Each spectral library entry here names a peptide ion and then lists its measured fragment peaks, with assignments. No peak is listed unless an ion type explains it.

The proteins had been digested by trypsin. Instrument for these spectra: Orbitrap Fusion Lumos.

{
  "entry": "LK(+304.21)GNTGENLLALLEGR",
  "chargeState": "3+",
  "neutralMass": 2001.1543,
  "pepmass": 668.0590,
  "ions": [[175.12, 8, "y1"], [187.07, 5, "int GE"], [200.14, 5, "int NL-CO"], [228.13, 6, "int NL"], [232.14, 22, "y2"], [243.13, 4, "int LE"], [244.09, 4, "int EN"], [255.11, 4, "int GNT-H2O"], [273.12, 6, "int GNT"], [298.21, 8, "int LLA"], [301.11, 7, "int GEN"], [305.21, 17, "tag ion"], [361.18, 13, "y3"], [474.27, 27, "y4"], [490.33, 5, "int K(+304.21)G"], [494.28, 11, "b7-NH3^2+"], [546.39, 25, "b2"], [550.80, 7, "b8-H2O^2+"], [551.30, 18, "b8-NH3^2+"], [559.81, 11, "b8^2+"], [587.35, 35, "y5"], [603.41, 9, "b3"], [604.37, 9, "int K(+304.21)GN"], [607.84, 7, "b9-NH3^2+"], [616.35, 9, "b9^2+"], [658.39, 96, "y6"], [717.46, 18, "b4"], [754.45, 3, "y7-NH3"], [771.47, 100, "y7"], [818.50, 5, "b5"], [875.53, 4, "b6"], [884.56, 21, "y8"], [981.57, 3, "y9-NH3"], [998.60, 33, "y9"], [1004.57, 5, "b7"], [1101.59, 3, "b8-NH3"], [1127.63, 8, "y10"], [1128.64, 9, "y10 iso1"], [1167.64, 4, "y11-NH3"], [1184.66, 22, "y11"], [1285.71, 5, "y12"], [1286.71, 7, "y12 iso1"]]
}
Assignment confidence: near certain

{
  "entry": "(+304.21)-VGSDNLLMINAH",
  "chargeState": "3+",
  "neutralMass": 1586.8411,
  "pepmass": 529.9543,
  "ions": [[110.07, 23, "imm H"], [156.08, 29, "y1"], [227.11, 16, "y2"], [305.21, 12, "tag ion"], [341.16, 26, "y3"], [404.28, 46, "b1"], [454.24, 16, "y4"], [461.30, 21, "b2"], [548.33, 14, "b3"], [585.28, 30, "y5"], [663.36, 49, "b4"], [698.36, 23, "y6"], [777.40, 100, "b5"], [890.49, 18, "b6"]]
}
Assignment confidence: near certain

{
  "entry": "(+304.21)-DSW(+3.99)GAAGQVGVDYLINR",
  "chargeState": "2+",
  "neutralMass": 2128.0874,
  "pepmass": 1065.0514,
  "ions": [[272.14, 6, "y2-NH3"], [289.16, 7, "y2"], [305.21, 3, "tag ion"], [402.25, 6, "y3"], [420.24, 35, "b1"], [507.27, 5, "b2"], [515.33, 3, "y4"], [661.36, 3, "y5-NH3"], [678.39, 100, "y5"], [697.35, 12, "b3"], [736.36, 3, "b4-H2O"], [754.37, 12, "b4"], [793.42, 11, "y6"], [797.41, 7, "a5"], [825.40, 16, "b5"], [892.49, 3, "y7"], [896.44, 20, "b6"], [949.51, 14, "y8"], [953.47, 8, "b7"], [1048.57, 9, "y9"], [1056.04, 21, "p-H2O^2+"], [1081.52, 14, "b8"], [1180.59, 11, "b9"], [1233.66, 17, "y11"], [1304.70, 15, "y12"], [1375.73, 6, "y13"], [1432.75, 19, "y14"], [1451.71, 19, "b12"], [1605.81, 10, "y15-NH3"], [1709.85, 41, "y16"]]
}
Assignment confidence: very likely

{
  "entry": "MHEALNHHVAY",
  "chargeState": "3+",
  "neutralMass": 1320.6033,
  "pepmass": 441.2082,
  "ions": [[110.07, 100, "imm H"], [136.08, 35, "imm Y"], [182.08, 38, "y1"], [241.11, 7, "a2"], [253.12, 5, "y2"], [269.11, 40, "b2"], [398.15, 25, "b3"], [485.72, 16, "b8^2+"], [582.27, 6, "b5"], [696.31, 17, "b6"], [805.38, 9, "a7"], [816.35, 6, "b7-NH3"], [833.37, 22, "b7"]]
}
Assignment confidence: near certain

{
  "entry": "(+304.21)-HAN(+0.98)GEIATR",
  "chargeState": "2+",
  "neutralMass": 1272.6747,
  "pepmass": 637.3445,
  "ions": [[175.12, 10, "y1"], [300.15, 3, "int GEI"], [305.21, 6, "tag ion"], [314.67, 4, "y6-H2O^2+"], [330.18, 6, "y3-NH3"], [347.20, 5, "y3"], [407.70, 16, "b5^2+"], [414.28, 10, "a1"], [442.27, 19, "b1"], [460.29, 19, "y4"], [464.25, 10, "b6^2+"], [499.76, 4, "b7^2+"], [513.31, 6, "b2"], [628.34, 23, "b3"], [646.35, 100, "y6"], [743.37, 4, "y7-H2O"], [744.35, 4, "y7-NH3"], [761.38, 31, "y7"], [814.40, 7, "b5"], [832.42, 20, "y8"], [927.48, 6, "b6"], [998.51, 4, "b7"]]
}
Assignment confidence: near certain